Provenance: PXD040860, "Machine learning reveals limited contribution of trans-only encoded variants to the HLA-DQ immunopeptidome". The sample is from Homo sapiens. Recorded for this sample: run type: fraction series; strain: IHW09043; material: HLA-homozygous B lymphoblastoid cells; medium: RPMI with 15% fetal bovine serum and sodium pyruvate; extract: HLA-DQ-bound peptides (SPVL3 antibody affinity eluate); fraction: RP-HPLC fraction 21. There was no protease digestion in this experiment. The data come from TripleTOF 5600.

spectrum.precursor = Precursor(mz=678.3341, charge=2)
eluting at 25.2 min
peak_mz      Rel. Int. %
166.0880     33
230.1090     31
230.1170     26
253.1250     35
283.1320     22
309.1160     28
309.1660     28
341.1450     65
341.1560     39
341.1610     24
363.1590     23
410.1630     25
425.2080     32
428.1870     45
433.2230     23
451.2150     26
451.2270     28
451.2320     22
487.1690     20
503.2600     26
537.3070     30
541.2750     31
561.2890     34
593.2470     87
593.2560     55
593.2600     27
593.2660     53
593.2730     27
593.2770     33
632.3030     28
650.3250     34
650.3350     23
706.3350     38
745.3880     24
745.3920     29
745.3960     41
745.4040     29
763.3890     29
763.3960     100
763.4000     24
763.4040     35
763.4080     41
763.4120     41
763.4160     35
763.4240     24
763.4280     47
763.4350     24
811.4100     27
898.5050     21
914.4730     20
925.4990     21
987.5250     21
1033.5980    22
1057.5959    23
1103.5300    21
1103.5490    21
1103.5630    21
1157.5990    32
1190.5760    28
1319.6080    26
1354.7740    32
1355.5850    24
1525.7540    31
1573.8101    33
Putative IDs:
1. GPGPAAGAALPDQSF [90%]
Modifications: none
Elemental formula: C60H90N16O20
Precursor error: +1.4 ppm
Bond coverage: 5 of 14
From protein: Programmed cell death protein 6 (PDCD6, O75340)
Protein positions: 13-27
Taxon: Homo sapiens
Neutral mass: 1354.654 Da
Marked peaks: y1+ (166.0880), b6-H2O+ (433.2230), b6+ (451.2320), y5+ (593.2560), b9+ (650.3250), y6+ (706.3350), b10-H2O+ (745.3960), b10+ (763.4080), b13+ (1103.5490), b14+ (1190.5760)